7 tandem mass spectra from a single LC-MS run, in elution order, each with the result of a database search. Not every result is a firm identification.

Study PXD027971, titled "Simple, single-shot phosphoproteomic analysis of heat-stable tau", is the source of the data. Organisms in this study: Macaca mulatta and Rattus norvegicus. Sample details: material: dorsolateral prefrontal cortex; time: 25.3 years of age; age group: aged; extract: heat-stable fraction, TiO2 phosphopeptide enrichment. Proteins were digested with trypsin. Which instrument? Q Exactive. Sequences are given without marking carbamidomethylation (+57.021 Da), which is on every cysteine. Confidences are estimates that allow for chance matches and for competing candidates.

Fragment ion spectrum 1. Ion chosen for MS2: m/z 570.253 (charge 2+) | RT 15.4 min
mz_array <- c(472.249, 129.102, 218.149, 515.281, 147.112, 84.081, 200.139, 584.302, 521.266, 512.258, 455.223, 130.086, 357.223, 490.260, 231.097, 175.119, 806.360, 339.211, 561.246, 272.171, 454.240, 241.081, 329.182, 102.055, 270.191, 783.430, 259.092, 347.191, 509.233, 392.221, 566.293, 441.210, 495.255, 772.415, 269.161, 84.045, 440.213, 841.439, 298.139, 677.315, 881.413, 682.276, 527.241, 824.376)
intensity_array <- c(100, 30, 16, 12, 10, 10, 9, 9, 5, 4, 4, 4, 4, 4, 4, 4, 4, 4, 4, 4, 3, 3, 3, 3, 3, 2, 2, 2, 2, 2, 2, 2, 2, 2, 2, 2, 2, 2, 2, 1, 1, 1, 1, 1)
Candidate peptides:
#1 EEAKS[+79.9663]PAEAK | very high
Ion assignments: [(84.045, "imm E-H2O"), (84.081, "imm K-NH3"), (102.055, "a1"), (129.102, "y1-H2O"), (130.086, "y1-NH3"), (147.112, "y1"), (200.139, "y2-H2O"), (218.149, "y2"), (231.097, "a2"), (241.081, "b2-H2O"), (259.092, "b2"), (298.139, "internal PAE"), (329.182, "y3-H2O"), (347.191, "y3"), (392.221, "y8-H3PO4 2+"), (440.213, "b4-H2O"), (441.210, "y8 2+"), (515.281, "y5"), (521.266, "prec-H3PO4 2+"), (527.241, "b5-H3PO4"), (561.246, "prec-H2O 2+"), (584.302, "y6-H3PO4"), (682.276, "y6"), (783.430, "y8-H3PO4"), (824.376, "b8-H3PO4"), (881.413, "y8")]

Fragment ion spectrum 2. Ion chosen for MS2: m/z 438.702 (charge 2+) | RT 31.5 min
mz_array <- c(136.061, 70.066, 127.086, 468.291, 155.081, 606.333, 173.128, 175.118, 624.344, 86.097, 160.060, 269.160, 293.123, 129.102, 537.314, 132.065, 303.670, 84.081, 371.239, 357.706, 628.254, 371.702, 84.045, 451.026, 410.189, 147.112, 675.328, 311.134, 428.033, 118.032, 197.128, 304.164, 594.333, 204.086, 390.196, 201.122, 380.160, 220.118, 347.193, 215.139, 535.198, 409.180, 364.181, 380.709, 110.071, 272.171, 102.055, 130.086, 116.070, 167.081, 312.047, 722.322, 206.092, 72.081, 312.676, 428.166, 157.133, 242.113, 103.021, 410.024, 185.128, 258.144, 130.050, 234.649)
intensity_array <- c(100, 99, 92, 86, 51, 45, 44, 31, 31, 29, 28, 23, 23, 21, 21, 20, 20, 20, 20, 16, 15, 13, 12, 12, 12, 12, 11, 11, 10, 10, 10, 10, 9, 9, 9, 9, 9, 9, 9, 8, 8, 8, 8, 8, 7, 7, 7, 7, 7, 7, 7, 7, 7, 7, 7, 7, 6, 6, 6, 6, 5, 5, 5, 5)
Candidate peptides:
#1 GPSS[+79.9663]PPVR | very high
Ion assignments: [(70.066, "imm P"), (72.081, "imm V"), (127.086, "a2"), (155.081, "b2"), (175.118, "y1"), (197.128, "internal PV"), (234.649, "y4 2+"), (242.113, "b3"), (269.160, "y5-H3PO4 2+"), (311.134, "b4-H3PO4"), (312.676, "y6-H3PO4 2+"), (371.239, "y3"), (410.189, "y7 2+"), (468.291, "y4"), (537.314, "y5-H3PO4"), (624.344, "y6-H3PO4"), (722.322, "y6")]

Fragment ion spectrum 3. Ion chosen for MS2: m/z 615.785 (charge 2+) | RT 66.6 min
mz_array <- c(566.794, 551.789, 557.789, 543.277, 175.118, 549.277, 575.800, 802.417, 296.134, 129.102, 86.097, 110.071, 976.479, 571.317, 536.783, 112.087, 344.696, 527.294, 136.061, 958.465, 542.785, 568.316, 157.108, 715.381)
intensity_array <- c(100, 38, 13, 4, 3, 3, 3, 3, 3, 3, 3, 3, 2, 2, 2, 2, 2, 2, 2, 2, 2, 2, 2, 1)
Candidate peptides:
#1 RGGPISFSS[+79.9663]SR | low
#2 RGGPISFSSS[+79.9663]R | low
Ion assignments, taking the likeliest candidate: [(86.097, "imm L/I"), (112.087, "imm R-NH3"), (157.108, "y1-H2O"), (175.118, "y1"), (566.794, "prec-H3PO4 2+"), (568.316, "b6"), (715.381, "b7"), (802.417, "b8"), (958.465, "b10-H3PO4"), (976.479, "y10-H3PO4")]

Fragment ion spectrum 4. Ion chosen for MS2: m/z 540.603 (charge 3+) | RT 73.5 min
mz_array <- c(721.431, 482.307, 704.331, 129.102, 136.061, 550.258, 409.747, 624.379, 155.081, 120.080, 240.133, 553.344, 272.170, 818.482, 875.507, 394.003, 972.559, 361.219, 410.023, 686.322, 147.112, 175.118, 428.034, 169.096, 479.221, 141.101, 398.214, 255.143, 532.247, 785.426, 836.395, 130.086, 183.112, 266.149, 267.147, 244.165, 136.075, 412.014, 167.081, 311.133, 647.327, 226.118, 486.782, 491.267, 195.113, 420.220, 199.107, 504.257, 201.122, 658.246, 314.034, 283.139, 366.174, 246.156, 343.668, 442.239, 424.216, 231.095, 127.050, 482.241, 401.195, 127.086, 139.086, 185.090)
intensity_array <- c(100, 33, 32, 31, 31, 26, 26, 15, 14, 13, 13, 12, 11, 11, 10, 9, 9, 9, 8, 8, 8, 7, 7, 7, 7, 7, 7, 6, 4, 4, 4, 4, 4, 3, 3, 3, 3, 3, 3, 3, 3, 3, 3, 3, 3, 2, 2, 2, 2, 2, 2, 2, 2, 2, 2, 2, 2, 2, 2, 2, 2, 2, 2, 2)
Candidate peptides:
#1 GS[+79.9663]PSPAAPGPPAAPLPR | low
#2 GSPS[+79.9663]PAAPGPPAAPLPR | low
Ion assignments, taking the likeliest candidate: [(127.050, "b2-H3PO4"), (127.086, "internal PG-CO"), (141.101, "internal PA-CO"), (155.081, "internal PG"), (167.081, "internal PS-H2O"), (169.096, "internal PA"), (175.118, "y1"), (185.090, "internal PS"), (195.113, "internal PP"), (226.118, "internal APG"), (240.133, "internal PAA"), (255.143, "y2-NH3"), (266.149, "internal PPA"), (272.170, "y2"), (311.133, "b4-H3PO4"), (361.219, "y7 2+"), (409.747, "y8 2+"), (420.220, "internal PGPPA"), (424.216, "internal PSPAA"), (479.221, "b6-H3PO4"), (482.307, "y4"), (486.782, "y10 2+"), (550.258, "b7-H3PO4"), (553.344, "y5"), (624.379, "y6"), (704.331, "b9-H3PO4"), (721.431, "y7"), (818.482, "y8"), (875.507, "y9"), (972.559, "y10")]

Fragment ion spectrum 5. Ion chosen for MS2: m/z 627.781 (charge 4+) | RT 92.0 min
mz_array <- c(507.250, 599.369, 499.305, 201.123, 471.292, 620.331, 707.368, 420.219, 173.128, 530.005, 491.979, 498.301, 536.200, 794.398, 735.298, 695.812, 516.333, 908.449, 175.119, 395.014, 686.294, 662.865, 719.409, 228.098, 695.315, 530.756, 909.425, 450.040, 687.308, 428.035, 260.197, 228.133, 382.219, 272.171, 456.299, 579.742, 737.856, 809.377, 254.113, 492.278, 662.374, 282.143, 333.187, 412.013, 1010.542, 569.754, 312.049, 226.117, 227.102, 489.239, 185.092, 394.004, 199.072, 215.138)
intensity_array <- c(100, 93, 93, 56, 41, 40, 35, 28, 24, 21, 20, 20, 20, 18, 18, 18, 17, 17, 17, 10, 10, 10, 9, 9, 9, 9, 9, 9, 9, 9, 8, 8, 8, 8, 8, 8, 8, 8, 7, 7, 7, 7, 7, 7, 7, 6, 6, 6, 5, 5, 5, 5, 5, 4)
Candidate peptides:
#1 RGVSGDRDENS[+79.9663]FSLNSSLSSSAR | very low
#2 RGVS[+79.9663]GDRDENSFSLNSSLSSSAR | very low
#3 RGVSGDRDENSFS[+79.9663]LNSSLSSSAR | very low
Ion assignments, taking the likeliest candidate: [(175.119, "y1"), (333.187, "y3"), (382.219, "b4-H2O"), (420.219, "y4"), (489.239, "y5-H2O"), (507.250, "y5"), (620.331, "y6"), (695.315, "b13-H3PO4 2+"), (707.368, "y7"), (735.298, "b13-H2O 2+"), (794.398, "y8"), (908.449, "y9")]

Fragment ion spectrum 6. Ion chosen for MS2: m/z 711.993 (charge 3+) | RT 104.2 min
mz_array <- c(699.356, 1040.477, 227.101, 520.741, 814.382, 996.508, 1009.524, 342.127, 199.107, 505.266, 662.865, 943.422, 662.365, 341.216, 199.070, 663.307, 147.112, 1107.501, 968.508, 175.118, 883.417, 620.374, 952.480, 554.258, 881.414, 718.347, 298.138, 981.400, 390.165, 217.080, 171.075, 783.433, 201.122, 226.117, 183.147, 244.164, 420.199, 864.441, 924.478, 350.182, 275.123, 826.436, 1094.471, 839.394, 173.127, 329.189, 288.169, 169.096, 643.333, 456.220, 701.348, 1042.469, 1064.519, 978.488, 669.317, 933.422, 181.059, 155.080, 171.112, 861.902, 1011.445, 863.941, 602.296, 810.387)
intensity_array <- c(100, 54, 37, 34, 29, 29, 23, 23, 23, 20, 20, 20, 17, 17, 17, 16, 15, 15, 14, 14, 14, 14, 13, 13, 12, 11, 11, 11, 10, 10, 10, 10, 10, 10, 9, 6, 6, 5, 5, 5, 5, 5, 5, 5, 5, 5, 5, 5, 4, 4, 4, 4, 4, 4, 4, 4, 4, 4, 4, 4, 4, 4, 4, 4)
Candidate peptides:
#1 TS[+79.9663]PSRDSLGLPEDPCLGPR | moderate
#2 T[+79.9663]SPSRDSLGLPEDPCLGPR | very low
#3 TSPSRDS[+79.9663]LGLPEDPCLGPR | very low
Ion assignments, taking the likeliest candidate: [(155.080, "internal GP"), (171.075, "b2-H3PO4"), (171.112, "internal LG"), (173.127, "internal SL-CO"), (175.118, "y1"), (199.107, "internal PE-CO"), (201.122, "internal SL"), (227.101, "internal PE"), (329.189, "y3"), (342.127, "internal PED"), (350.182, "y6 2+"), (456.220, "internal PSRD"), (520.741, "y9 2+"), (602.296, "y5"), (669.317, "b13-H3PO4 2+"), (699.356, "y6"), (814.382, "y7"), (883.417, "b9-H3PO4"), (943.422, "y8"), (981.400, "b9"), (996.508, "b10-H3PO4"), (1040.477, "y9"), (1094.471, "b10")]

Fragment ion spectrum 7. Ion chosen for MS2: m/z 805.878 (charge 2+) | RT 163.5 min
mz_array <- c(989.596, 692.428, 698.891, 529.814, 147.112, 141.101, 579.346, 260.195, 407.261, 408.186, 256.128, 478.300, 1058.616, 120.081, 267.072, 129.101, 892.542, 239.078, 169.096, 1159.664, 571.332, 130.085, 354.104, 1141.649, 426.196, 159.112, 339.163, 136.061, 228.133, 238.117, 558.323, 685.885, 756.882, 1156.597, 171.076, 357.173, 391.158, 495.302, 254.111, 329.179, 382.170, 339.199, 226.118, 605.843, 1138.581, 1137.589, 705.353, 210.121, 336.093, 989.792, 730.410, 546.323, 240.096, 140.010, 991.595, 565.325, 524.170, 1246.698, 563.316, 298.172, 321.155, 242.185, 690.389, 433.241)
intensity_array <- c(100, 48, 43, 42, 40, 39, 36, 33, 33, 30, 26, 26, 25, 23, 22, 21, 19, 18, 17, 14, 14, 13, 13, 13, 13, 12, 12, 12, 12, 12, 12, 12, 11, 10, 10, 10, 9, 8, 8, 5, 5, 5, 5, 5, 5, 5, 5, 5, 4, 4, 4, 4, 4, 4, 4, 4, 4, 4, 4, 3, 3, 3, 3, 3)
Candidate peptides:
#1 S[+79.9663]VSTS[+79.9663]PSILTAFLK | very high
Ion assignments: [(120.081, "imm F"), (129.101, "y1-H2O"), (130.085, "y1-NH3"), (140.010, "a1"), (147.112, "y1"), (169.096, "b2-H3PO4"), (239.078, "a2"), (242.185, "y2-H2O"), (256.128, "b3-H3PO4"), (260.195, "y2"), (267.072, "b2"), (298.172, "internal PSI"), (336.093, "b3-H2O"), (354.104, "b3"), (357.173, "b4-H3PO4"), (407.261, "y3"), (433.241, "internal LTAF"), (478.300, "y4"), (495.302, "y9 2+"), (524.170, "b5-H3PO4"), (529.814, "y10-H3PO4 2+"), (579.346, "y5"), (692.428, "y6"), (756.882, "prec-H3PO4 2+"), (892.542, "y8"), (989.596, "y9"), (1058.616, "y10-H3PO4"), (1138.581, "y10-H2O"), (1156.597, "y10"), (1159.664, "y11-H3PO4"), (1246.698, "y12-H3PO4")]